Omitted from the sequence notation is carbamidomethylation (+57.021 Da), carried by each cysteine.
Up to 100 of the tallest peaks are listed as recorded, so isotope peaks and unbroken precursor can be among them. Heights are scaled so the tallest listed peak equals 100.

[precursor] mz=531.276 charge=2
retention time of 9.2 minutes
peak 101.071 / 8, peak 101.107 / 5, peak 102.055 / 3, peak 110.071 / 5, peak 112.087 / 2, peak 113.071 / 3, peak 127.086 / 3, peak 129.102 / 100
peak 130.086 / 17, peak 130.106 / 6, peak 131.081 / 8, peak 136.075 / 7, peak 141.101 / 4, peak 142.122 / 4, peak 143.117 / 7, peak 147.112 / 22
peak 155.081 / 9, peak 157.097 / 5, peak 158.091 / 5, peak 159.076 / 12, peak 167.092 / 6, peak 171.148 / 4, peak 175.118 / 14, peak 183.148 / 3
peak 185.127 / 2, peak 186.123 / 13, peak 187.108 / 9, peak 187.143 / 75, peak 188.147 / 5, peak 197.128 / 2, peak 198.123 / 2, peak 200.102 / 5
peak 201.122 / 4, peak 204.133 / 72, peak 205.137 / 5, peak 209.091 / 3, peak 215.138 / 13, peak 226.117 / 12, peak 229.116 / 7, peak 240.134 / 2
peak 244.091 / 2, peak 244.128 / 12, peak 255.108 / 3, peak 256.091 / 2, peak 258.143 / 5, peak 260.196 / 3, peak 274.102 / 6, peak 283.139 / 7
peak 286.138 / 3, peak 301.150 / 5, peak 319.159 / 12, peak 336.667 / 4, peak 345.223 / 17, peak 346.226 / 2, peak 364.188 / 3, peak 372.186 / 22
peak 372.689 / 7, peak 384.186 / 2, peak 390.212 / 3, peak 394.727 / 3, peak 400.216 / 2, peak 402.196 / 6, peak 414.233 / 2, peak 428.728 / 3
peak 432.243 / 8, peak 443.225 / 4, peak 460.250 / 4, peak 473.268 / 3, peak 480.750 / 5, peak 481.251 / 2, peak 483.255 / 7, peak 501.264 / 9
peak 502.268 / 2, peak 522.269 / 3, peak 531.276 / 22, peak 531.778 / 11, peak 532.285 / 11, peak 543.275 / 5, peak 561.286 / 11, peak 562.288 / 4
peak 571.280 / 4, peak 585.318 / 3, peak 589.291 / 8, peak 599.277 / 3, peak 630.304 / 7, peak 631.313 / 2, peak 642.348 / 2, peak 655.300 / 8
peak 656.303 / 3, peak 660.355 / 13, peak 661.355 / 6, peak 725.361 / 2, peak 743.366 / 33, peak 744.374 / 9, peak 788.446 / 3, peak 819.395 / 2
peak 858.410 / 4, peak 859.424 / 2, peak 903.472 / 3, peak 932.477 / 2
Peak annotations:
ion	m/z
y1 +K	147.11
y2 +G	204.13
y3 +D	319.16
y4 +L	432.24
y5 +E	561.29
y6 +V	660.36
y7 +K	788.45
y7++	394.73
y8 +D	903.47
y9++ +G	480.75
b2 +TG	159.08
b3 +D	274.10
b4 +K	402.20
b5 +V	501.26
b6 +E	630.30
b8 +LD	858.41
y1-H2O	129.10
y1-NH3	130.09
y2-H2O	186.12
y2-NH3	187.11
y3-H2O	301.15
y4-H2O	414.23
y5-H2O	543.28
y6-H2O	642.35
b3-H2O	256.09
b4-H2O	384.19
b5-H2O	483.26
a2	131.08
a5	473.27
precursor-H2O++	522.27
precursor++	531.28
internal LDG	286.14
internal GDKV	400.22
imm(K)	101.11
imm(E)	102.06
y1-H2O isotope	130.11
y2 isotope	205.14
y9++ isotope	481.25
b5 isotope	502.27
precursor++ isotope	531.78
y5 isotope	562.29
b6 isotope	631.31
y6 isotope	661.36
Suggested sequence: TGDKVELDGK
Posterior probability: 0.99
Calculated monoisotopic mass: 1060.5401 Da; Cleavages seen: 9 of 9; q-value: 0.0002; Precursor neutral mass: 1060.537 Da; Residues whose order the peaks leave open: none

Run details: Digestion of the proteins employed trypsin. MS/MS on Q Exactive HF, fragmentation by HCD.